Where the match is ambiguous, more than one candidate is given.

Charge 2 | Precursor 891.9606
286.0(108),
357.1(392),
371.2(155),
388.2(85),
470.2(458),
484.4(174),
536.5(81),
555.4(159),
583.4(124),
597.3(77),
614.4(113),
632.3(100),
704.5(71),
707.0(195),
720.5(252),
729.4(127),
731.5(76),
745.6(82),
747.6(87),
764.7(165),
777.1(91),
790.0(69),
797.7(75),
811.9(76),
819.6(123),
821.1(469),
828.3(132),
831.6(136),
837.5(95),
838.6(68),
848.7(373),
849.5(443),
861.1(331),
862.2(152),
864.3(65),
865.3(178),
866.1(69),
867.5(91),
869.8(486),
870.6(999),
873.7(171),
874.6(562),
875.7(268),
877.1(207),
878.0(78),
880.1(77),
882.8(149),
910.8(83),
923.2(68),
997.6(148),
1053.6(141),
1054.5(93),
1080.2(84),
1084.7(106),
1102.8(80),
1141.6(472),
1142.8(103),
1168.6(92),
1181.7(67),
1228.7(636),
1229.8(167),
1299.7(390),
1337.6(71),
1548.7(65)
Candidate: [Carbamyl]-VLDLASGSSYTEELKK (prob. 0.85)
Molecular formula: C77H127N19O29 | Matched intensity: 32%
Identified fragments:
mz,ion
371.2,b3+
388.2,y3+
484.4,b4+
555.4,b5+
614.4,a6+
707.0,y13++
729.4,y6-H2O+
747.6,y6+
764.7,y14++
811.9,y15-H2O++
821.1,y15++
997.6,y8+
1084.7,y9+
1141.6,y10+
1142.8,y10+ iso1
1228.7,y11+
1229.8,y11+ iso1
1299.7,y12+

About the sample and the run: The sample derives from Bacillus subtilis subsp. subtilis str. 168. Recorded for this sample: strain: 168 trp+; material: cells; extract: Lys-C digest; method: LTQ Orbitrap Elite, CID. Fragmentation | CID. Fragments were measured at unit resolution, so match them within 0.5 m/z.